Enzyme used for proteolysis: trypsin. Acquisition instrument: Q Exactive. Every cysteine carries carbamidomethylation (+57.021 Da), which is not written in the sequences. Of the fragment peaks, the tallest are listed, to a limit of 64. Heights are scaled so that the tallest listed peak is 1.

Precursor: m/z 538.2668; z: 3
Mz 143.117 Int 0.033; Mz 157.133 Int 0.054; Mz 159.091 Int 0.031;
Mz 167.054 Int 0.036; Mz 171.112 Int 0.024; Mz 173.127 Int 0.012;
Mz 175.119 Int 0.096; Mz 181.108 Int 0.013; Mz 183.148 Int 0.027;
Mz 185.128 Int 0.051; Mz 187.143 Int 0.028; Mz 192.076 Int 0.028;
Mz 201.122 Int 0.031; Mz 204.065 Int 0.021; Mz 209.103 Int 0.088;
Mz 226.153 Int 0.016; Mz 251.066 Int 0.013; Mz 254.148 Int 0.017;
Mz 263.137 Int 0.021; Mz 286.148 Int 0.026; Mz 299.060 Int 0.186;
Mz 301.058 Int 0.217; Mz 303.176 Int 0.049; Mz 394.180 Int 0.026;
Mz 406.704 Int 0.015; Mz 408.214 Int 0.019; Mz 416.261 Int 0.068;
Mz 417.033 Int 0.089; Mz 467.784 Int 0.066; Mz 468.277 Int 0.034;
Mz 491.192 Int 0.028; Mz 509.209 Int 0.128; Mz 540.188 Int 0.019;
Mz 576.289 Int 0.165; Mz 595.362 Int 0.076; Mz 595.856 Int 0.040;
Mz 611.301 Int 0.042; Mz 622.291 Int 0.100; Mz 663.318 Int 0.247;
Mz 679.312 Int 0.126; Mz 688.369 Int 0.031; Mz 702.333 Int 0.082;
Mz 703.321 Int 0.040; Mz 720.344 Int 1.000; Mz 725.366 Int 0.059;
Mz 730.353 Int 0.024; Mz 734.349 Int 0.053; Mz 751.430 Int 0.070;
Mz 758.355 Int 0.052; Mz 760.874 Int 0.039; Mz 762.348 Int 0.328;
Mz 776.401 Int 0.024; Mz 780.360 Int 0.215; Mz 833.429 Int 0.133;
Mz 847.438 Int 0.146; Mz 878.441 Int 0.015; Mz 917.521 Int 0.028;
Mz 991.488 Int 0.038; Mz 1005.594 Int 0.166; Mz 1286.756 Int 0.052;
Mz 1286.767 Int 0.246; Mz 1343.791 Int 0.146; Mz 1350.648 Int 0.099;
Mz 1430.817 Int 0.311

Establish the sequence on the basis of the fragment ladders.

Precursor m/z 538.2668, charge 3+, neutral mass 1611.779 Da.

With water plus a proton (19.018) as the starting point, the y ladder from the C-terminus reads:
y1 175.119: +156.101 = R
y2 303.176: +128.057 = Q
y3 416.261: +113.085 = L/I
y4 576.289: +160.028 = C(+57.02)
y5 663.318: +87.029 = S
y6 720.344: +57.026 = G
y7 833.429: +113.085 = L/I
y9 991.488: +158.059 = tentatively A + S, or G + T, order unknown
MH+ minus the last y ion: 621.30 = an open gap

Start at 1.007 (a proton) and follow the b series from the N-terminus:
b2 209.103: +208.096 = tentatively A + H, order unknown
b4 394.180: +185.077 = tentatively A + N, or G + Q, order unknown
b5 509.209: +115.029 = D
b6 622.291: +113.082 = L/I
b7 679.312: +57.021 = G
b8 780.360: +101.048 = T

Combined: (208.096 Da)(185.077 Da)DLGTLGSCLQR. These steps give only the mass of each gap. L is written for L/I.

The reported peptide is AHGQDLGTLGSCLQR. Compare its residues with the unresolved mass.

Gap 208.096 -> AH (208.096)
Gap 185.077 -> GQ (185.080)
The whole peptide comes to 1611.779 Da, against 1611.779 measured.

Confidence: firm, 99%
Matched peaks:
  175.119 y1
  303.176 y2
  416.261 y3
  576.289 y4
  663.318 y5
  720.344 y6
  833.429 y7
  991.488 y9
  209.103 b2
  394.180 b4
  509.209 b5
  622.291 b6
  679.312 b7
  780.360 b8
  286.148 y2-NH3
  702.333 y6-H2O
  703.321 y6-NH3
  408.214 y7-H2O++
  491.192 b5-H2O
  762.348 b8-H2O
  181.108 a2
  143.117 LG-CO internal
  171.112 LG internal